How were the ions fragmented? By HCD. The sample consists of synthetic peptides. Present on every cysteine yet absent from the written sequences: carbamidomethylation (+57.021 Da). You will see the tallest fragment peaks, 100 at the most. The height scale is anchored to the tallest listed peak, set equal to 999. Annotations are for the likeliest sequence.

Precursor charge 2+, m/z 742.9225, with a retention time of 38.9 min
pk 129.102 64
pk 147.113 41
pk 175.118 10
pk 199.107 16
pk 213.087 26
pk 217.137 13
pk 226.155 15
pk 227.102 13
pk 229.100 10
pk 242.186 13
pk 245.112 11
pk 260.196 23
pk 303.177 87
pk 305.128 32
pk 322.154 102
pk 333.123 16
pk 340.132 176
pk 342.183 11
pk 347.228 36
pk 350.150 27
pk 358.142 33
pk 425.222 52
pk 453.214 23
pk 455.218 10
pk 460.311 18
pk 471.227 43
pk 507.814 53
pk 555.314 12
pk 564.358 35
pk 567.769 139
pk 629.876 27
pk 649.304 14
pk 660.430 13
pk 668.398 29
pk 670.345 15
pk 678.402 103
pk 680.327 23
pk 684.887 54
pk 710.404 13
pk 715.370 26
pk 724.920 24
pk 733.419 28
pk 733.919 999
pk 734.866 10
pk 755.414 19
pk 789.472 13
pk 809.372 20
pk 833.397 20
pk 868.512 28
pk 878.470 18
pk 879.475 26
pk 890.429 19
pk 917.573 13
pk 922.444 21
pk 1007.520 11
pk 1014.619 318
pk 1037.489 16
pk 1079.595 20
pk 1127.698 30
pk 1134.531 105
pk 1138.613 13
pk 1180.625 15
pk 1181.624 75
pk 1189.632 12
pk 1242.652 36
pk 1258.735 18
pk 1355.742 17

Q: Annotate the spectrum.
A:
  147.113 y1 +K
  260.196 y2 +L
  347.228 y3 +S
  460.311 y4 +L
  660.430 y6 +TV
  789.472 y7 +E
  917.573 y8 +K
  1014.619 y9 +P
  507.814 y9(2+)
  1127.698 y10 +L
  564.358 y10(2+)
  1258.735 y11 +M
  629.876 y11(2+)
  678.402 y12(2+) +P
  227.102 b2 +EP
  358.142 b3 +M
  471.227 b4 +L
  1138.613 b10
  129.102 y1-H2O
  242.186 y2-H2O
  340.132 b3-H2O
  453.214 b4-H2O
  455.218 b8-NH3(2+)
  1007.520 b9-H2O
  199.107 a2
  733.919 precursor-H2O(2+)
  226.155 int(PK)
  229.100 int(PM)
  342.183 int(PML)
  555.314 int(PKETV)
  668.398 int(PKETVL)

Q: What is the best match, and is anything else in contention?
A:
1. EPMLPKETVLSLK, firm, 99%

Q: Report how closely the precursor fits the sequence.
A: The m/z calculates to 742.9233, so the error is -1.0 ppm.